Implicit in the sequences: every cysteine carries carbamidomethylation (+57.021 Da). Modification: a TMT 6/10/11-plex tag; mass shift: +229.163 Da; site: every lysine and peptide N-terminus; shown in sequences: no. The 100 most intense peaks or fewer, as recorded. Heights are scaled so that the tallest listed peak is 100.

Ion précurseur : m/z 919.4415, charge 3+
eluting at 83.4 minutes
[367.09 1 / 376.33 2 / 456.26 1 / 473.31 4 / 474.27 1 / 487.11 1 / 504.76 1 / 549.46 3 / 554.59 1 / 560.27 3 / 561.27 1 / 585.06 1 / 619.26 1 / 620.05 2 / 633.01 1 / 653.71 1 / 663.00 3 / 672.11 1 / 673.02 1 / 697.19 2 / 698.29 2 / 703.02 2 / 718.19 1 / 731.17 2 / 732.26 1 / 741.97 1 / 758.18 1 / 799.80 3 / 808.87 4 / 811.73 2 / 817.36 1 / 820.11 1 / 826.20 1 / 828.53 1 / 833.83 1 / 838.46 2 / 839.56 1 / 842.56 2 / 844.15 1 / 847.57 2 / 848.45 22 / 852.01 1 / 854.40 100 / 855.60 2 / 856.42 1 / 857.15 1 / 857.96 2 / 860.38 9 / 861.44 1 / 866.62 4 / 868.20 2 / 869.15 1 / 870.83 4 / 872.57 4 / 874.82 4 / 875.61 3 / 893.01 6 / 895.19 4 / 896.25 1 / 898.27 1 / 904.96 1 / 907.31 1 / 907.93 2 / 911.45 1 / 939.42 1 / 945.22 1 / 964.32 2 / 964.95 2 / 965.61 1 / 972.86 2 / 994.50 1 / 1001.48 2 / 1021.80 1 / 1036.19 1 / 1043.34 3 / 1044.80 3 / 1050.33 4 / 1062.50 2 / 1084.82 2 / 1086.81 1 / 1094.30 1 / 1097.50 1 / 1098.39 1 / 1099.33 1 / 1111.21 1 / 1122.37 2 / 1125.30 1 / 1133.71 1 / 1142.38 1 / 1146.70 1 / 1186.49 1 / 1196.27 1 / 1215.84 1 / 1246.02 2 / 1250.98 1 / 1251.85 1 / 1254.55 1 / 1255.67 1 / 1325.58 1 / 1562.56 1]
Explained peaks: 473.31 -> y2, 560.27 -> y3, 697.19 -> y4, 549.46 -> y8²⁺, 860.38 -> y14-H3PO4²⁺, 874.82 -> b15-H3PO4²⁺, 1050.33 -> b18-H3PO4²⁺, 474.27 -> y2 13C, 561.27 -> y3 13C
Top hit: HAFSPVAS[+79.9663]VESAS[+79.9663]GETLHSPK, probability 45%; else HAFS[+79.9663]PVASVESAS[+79.9663]GETLHSPK, probability 20%; else HAFSPVAS[+79.9663]VES[+79.9663]ASGETLHSPK, probability 15%; else HAFSPVASVES[+79.9663]AS[+79.9663]GETLHSPK, probability 10%
These differ only in where the modification sits.
Source protein: Alpha-2-HS-glycoprotein (Ahsg, P29699) | Protein's organism: Mus musculus | Precursor neutral mass: 2755.303 Da

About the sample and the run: Species: Mus musculus. The sample: strain: Collaborative Cross strains (mixed in multiplex); material: liver; treatment: fasted 6 hours; extract: Fe-NTA phosphopeptide enrichment; multiplexed samples: male and female mice of 58 Collaborative Cross strains plus pooled reference. Enzyme used for proteolysis: trypsin. The fragments were produced by CID. Fragment tolerance: 0.5 m/z.